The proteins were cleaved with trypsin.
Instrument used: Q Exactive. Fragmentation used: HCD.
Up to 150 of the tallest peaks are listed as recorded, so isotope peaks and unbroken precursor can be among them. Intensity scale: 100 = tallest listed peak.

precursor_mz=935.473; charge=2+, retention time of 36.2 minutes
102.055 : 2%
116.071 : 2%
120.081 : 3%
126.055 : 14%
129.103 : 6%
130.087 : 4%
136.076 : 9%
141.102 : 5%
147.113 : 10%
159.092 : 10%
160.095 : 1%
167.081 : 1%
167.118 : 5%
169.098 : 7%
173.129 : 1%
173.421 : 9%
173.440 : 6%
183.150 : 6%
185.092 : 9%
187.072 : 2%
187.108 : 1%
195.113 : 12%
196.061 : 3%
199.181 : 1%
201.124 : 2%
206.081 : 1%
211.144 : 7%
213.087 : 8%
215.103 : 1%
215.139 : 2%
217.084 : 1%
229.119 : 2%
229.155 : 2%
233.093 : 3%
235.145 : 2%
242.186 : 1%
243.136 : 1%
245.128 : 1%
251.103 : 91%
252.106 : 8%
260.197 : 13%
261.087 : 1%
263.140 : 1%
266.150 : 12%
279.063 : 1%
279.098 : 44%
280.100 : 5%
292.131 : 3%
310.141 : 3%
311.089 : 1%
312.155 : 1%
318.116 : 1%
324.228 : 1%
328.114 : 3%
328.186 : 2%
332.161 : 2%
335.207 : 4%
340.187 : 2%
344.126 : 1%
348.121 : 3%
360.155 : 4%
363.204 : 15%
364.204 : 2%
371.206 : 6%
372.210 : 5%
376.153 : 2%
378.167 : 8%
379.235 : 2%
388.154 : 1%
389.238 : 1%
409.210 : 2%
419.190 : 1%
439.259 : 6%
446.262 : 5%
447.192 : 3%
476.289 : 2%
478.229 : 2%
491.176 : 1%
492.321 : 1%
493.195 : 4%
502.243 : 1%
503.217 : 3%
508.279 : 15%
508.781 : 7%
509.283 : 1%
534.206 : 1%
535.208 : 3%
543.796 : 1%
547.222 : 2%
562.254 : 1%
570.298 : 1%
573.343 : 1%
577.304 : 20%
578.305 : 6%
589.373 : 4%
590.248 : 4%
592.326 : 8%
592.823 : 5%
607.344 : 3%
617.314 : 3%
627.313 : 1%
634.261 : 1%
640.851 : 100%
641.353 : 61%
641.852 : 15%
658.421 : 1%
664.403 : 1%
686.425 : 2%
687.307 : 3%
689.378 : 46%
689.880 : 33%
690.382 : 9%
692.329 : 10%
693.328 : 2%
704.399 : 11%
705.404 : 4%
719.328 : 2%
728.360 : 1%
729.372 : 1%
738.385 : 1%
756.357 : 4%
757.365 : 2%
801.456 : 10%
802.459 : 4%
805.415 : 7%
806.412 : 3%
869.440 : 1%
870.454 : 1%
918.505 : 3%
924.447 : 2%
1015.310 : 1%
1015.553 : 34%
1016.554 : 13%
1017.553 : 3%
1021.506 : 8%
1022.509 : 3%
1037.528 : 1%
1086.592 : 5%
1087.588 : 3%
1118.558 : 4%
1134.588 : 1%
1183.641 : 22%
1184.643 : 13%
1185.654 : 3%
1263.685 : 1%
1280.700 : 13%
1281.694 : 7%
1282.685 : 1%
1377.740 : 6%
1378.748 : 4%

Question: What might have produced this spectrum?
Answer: DYVDPPPAPLLDMGELK [0.99]

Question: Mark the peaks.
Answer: 640.851 -> y12²⁺, 251.103 -> a2, 641.353 -> y12²⁺ 13C, 689.378 -> y13²⁺, 279.098 -> b2, 1015.553 -> y9, 689.880 -> y13²⁺ 13C, 1183.641 -> y11, 577.304 -> y5, 508.279 -> y9²⁺, 641.852 -> y12²⁺ 13C2, 363.204 -> int. PPPA, 1016.554 -> y9 13C, 1280.700 -> y12, 260.197 -> y2, 1184.643 -> y11 13C, 266.150 -> int. PPA, 195.113 -> int. PP, 147.113 -> y1, 692.329 -> y6, 690.382 -> y13²⁺ 13C2, 185.092 -> int. DP-CO, 136.076 -> immonium Y, 378.167 -> b3, 592.326 -> y11²⁺, 213.087 -> int. DP, 252.106 -> a2 13C, 508.781 -> y9²⁺ 13C, 1281.694 -> y12 13C, 805.415 -> y7, 169.098 -> int. PA, 211.144 -> int. PL, 129.103 -> y1-H2O, 439.259 -> int. PLLD, 578.305 -> y5 13C, 1377.740 -> y13, 183.150 -> int. PL-CO, 1086.592 -> y10, 280.100 -> b2 13C, 167.118 -> int. PP-CO, 446.262 -> y4, 592.823 -> y11²⁺ 13C, 141.102 -> int. PA-CO, 1378.748 -> y13 13C, 493.195 -> b4, 130.087 -> y1-NH3, 360.155 -> b3-H2O, 590.248 -> b5, 589.373 -> int. PPAPLL, 607.344 -> int. PAPLLD, 310.141 -> int. DPP, 1185.654 -> y11 13C2, 806.412 -> y7 13C, 918.505 -> y8, 1017.553 -> y9 13C2, 1087.588 -> y10 13C, 215.139 -> int. EL-CO, 187.072 -> int. GE, 201.124 -> int. LD-CO, 364.204 -> int. PPPA 13C, 235.145 -> int. YV-CO, 693.328 -> y6 13C, 476.289 -> int. PPAPL, 379.235 -> int. PAPL, 229.119 -> int. LD, 409.210 -> int. VDPP, 102.055 -> immonium E, 312.155 -> int. VDP, 543.796 -> y10²⁺, 215.103 -> int. VD, 869.440 -> y16-NH3²⁺, 509.283 -> y9²⁺ 13C2, 263.140 -> int. YV, 261.087 -> b2-H2O, 562.254 -> a5, 243.136 -> int. EL, 324.228 -> int. PLL, 242.186 -> y2-H2O, 573.343 -> int. PPPAPL, 187.108 -> int. VD-CO, 570.298 -> int. PLLDM, 389.238 -> y3, 492.321 -> int. PAPLL, 738.385 -> y14-NH3²⁺